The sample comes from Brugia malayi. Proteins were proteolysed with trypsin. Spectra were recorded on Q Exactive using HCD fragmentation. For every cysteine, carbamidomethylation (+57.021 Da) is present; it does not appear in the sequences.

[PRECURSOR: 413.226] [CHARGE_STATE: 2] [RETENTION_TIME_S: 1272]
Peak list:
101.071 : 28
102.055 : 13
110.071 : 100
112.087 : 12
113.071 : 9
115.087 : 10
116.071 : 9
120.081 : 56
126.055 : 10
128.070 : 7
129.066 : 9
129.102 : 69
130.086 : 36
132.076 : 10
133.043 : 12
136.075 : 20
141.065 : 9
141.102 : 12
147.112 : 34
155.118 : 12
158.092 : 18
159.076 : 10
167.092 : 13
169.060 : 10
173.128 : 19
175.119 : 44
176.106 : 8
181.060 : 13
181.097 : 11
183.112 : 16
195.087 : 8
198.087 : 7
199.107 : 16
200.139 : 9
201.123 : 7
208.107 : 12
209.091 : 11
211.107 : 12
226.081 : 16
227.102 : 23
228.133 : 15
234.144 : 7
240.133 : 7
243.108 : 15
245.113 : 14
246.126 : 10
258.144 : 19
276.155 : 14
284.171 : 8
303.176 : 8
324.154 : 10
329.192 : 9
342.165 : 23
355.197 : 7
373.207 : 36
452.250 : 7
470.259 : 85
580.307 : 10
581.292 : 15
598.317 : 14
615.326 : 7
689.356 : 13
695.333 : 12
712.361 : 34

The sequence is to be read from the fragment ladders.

Precursor m/z 413.226, charge 2+, neutral mass 824.437 Da.

We read the y series from the C-terminus, starting from water plus a proton (19.018):
y1 147.112: +128.094 = K
y2 276.155: +129.043 = E
y3 373.207: +97.052 = P
y4 470.259: +97.052 = P
y5 598.317: +128.058 = Q
y6 712.361: +114.044 = N
Whole peptide (MH+) minus the last y ion: 113.08 = L/I

The assignment is INQPPEK, and calculation gives its mass as 824.439 Da. Telling L from I takes more than these masses.

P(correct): 0.99
Marked peaks: 147.112: y1 | 276.155: y2 | 373.207: y3 | 470.259: y4 | 598.317: y5 | 712.361: y6 | 228.133: b2 | 129.102: y1-H2O | 130.086: y1-NH3 | 258.144: y2-H2O | 355.197: y3-H2O | 452.250: y4-H2O | 580.307: y5-H2O | 581.292: y5-NH3 | 695.333: y6-NH3 | 211.107: b2-NH3 | 200.139: a2 | 324.154: int. PPE | 101.071: Imm-Q | 102.055: Imm-E